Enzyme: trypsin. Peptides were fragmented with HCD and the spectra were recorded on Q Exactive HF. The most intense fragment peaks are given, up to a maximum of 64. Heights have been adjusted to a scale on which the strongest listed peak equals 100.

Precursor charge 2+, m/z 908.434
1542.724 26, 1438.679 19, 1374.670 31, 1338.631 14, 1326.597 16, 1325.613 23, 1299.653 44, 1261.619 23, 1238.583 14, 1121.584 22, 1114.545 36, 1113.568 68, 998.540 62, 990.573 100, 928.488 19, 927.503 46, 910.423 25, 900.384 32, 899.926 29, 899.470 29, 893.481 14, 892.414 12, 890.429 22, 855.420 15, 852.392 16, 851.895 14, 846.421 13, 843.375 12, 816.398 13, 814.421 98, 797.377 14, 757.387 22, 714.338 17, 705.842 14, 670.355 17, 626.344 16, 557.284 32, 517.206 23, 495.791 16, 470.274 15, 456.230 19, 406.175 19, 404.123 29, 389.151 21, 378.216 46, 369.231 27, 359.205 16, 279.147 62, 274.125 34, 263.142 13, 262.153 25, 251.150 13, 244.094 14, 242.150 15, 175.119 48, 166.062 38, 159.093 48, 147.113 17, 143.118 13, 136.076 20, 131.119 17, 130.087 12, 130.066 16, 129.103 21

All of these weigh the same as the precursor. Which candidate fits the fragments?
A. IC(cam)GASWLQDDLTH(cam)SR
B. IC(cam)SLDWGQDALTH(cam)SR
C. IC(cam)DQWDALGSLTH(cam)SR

IC(cam)DQWDALGSLTH(cam)SR (C).

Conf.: 90%
Peak assignments: 175.119 = y1 | 262.153 = y2 | 456.230 = y3 | 557.284 = y4 | 670.355 = y5 | 757.387 = y6 | 814.421 = y7 | 927.503 = y8 | 998.540 = y9 | 1113.568 = y10 | 1299.653 = y11 | 1542.724 = y13 | 851.895 = y14++ | 274.125 = b2 | 389.151 = b3 | 517.206 = b4 | 797.377 = y7-NH3 | 705.842 = y12-NH3++ | 843.375 = y14-NH3++ | 899.926 = prec-NH3++ | 242.150 = internal-ALG | 244.094 = internal-DQ | 404.123 = internal-C(cam)DQ | 159.093 = W immonium | 852.392 = y14++ 13C